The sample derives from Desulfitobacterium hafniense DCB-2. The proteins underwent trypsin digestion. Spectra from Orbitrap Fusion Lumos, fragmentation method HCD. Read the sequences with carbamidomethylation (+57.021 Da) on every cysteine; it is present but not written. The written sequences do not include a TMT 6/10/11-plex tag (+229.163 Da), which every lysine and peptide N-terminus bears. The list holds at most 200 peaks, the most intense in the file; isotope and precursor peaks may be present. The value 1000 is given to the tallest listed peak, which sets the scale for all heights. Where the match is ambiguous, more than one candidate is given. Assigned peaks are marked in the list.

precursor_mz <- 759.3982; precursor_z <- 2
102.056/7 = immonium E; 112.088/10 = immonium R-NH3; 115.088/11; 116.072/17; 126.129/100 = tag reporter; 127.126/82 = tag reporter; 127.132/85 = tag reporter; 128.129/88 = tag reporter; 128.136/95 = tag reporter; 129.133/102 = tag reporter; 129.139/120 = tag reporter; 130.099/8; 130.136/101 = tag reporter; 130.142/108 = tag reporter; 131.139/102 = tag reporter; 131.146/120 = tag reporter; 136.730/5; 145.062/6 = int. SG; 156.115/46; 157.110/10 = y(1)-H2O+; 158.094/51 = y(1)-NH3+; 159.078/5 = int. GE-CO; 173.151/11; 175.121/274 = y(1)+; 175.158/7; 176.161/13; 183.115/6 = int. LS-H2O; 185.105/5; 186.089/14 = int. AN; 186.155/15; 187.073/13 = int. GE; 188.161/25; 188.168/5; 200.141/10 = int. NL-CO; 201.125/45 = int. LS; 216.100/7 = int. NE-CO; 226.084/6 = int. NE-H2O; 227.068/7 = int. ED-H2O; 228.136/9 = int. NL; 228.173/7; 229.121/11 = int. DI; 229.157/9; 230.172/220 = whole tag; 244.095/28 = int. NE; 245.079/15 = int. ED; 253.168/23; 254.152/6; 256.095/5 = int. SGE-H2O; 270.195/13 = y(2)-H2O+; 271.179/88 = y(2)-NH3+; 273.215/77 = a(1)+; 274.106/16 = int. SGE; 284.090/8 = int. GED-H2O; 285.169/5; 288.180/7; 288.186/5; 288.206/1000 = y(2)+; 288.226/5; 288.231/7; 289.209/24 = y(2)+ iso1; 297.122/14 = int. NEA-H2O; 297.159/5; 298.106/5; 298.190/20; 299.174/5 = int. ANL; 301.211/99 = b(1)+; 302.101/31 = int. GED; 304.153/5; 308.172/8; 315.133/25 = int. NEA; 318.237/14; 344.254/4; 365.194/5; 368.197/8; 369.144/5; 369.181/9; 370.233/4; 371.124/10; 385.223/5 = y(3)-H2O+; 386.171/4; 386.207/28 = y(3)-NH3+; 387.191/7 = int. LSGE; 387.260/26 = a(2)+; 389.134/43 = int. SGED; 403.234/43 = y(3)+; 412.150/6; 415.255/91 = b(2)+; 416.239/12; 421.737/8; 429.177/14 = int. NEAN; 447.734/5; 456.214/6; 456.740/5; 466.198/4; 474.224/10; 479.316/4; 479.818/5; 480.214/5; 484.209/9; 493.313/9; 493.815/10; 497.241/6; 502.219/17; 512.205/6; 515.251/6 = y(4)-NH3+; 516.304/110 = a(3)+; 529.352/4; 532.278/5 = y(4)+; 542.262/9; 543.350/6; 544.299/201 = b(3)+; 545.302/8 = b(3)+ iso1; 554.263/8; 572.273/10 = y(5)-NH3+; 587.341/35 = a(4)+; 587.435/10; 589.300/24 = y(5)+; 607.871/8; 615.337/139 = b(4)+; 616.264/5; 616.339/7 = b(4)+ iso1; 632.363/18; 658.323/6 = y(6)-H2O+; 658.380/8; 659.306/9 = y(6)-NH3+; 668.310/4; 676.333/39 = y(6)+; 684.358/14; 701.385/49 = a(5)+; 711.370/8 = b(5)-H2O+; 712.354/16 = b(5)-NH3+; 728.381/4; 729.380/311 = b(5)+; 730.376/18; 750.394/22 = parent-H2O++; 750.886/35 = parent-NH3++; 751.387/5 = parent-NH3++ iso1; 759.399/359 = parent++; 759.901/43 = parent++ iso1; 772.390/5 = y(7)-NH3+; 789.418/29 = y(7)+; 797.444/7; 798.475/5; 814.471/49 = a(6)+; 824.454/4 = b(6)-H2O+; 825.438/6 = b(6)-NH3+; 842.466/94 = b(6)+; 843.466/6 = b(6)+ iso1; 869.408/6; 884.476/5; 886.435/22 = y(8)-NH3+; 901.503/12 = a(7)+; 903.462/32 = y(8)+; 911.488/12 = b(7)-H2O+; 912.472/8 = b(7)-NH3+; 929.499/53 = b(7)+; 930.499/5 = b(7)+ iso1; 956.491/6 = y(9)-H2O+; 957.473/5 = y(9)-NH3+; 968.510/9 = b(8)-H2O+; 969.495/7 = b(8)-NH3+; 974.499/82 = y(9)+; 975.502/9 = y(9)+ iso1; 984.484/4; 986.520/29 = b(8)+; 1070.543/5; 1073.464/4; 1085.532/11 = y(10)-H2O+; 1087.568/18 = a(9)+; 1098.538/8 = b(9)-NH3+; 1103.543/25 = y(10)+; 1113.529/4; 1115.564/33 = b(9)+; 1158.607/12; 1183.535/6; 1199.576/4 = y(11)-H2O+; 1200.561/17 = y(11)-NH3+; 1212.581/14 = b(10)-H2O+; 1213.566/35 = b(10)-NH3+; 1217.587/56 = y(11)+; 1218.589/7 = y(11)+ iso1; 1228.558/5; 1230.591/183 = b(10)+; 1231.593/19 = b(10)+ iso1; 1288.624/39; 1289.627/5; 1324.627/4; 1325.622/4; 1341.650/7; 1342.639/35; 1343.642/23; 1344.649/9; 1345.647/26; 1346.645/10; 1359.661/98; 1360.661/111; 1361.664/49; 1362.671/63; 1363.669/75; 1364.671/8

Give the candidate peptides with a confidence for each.
ANEANLSGEDIR (prob. 0.99)

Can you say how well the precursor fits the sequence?
The error is +8.8 ppm relative to the theoretical m/z of 759.3915.

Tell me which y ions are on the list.
y1, y2, y3, y4, y5, y6, y7, y8, y9, y10 and y11.

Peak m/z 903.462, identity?
The identity of the m/z 903.462 peak is y(8)+: the last 8 residues (NLSGEDIR), charge 1+.

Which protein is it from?
DNA gyrase subunit B (gyrB, B8FXX0), residues 316 to 327.